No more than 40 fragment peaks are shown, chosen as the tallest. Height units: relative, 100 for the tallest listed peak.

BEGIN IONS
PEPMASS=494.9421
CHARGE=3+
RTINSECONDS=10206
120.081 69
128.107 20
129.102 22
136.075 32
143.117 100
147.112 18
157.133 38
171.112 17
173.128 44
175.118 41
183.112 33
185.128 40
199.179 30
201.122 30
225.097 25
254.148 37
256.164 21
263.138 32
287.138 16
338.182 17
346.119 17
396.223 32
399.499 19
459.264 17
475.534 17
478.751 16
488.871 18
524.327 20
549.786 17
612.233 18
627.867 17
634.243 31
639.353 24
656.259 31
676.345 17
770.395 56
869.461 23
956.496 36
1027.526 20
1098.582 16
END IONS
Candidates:
  VTALAASVMDLHVR: secure
Mods: none
Elemental formula: C64H111N19O19S
Calculated mass: 1481.8024 Da
Backbone bonds with an ion: 9 of 13
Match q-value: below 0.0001
Observed mass: 1481.804 Da
Residues whose order the peaks leave open: V1-T2, A3-L4, L11-V13
Interpreted peaks:
m/z 175.118: y1
m/z 524.327: y4
m/z 639.353: y5
m/z 770.395: y6
m/z 869.461: y7
m/z 956.496: y8
m/z 478.751: y8++
m/z 1027.526: y9
m/z 549.786: y10++
m/z 201.122: b2
m/z 183.112: b2-H2O
m/z 254.148: b3-H2O
m/z 173.128: a2
m/z 256.164: int. ALA

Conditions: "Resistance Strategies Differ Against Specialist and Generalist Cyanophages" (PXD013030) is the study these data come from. Sample conditions: organism: Synechococcus; treatment: cyanophage infection. The protease here was trypsin. Spectra were acquired by HCD fragmentation; the instrument was Q Exactive.